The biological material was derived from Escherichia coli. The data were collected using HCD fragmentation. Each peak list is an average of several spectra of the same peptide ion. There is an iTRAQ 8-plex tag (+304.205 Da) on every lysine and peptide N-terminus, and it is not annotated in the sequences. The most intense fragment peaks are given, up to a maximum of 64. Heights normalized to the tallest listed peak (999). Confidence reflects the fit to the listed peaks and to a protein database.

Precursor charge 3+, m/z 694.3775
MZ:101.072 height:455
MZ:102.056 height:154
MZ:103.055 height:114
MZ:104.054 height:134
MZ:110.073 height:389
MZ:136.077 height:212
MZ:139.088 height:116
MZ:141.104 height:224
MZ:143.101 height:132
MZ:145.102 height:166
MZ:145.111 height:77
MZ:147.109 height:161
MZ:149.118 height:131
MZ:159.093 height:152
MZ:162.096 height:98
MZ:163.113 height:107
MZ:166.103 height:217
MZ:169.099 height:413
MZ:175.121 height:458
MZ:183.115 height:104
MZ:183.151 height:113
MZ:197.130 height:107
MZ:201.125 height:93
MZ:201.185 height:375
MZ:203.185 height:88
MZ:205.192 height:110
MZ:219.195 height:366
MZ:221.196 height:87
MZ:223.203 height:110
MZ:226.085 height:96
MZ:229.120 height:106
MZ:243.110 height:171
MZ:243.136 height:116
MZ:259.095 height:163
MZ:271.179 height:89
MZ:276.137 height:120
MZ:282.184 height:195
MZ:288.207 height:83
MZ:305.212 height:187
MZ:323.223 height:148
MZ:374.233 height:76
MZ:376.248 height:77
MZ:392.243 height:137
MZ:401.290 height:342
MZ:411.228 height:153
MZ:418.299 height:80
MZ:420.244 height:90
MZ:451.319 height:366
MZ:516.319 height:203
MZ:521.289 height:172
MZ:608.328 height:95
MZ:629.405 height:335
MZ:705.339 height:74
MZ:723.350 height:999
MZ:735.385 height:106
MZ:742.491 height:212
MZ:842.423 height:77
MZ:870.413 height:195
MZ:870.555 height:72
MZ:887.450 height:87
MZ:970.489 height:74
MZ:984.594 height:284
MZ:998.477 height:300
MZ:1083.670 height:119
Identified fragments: {"y1 +R": 175.121, "y2 +L": 288.207, "y3 +I": 401.290, "y4 +D": 516.319, "y5 +L": 629.405, "y6 +L": 742.491, "y7 +Q": 870.555, "y8 +N": 984.594, "y9 +V": 1083.670, "b1 +S": 392.243, "b2 +E": 521.289, "b3 +S": 608.328, "b4 +D": 723.350, "b5 +F": 870.413, "b6 +Q": 998.477, "y2-NH3": 271.179, "b4-H2O": 705.339, "a5": 842.423, "a6": 970.489, "immonium Q": 101.072, "immonium E": 102.056, "whole tag": 305.212}
Peptide matches:
#1 SESDFQVNQLLDILR: very high
Modified residues: only the fixed ones; Theoretical neutral mass: 2080.1107 Da; Matched intensity: 44%; Organism: Escherichia coli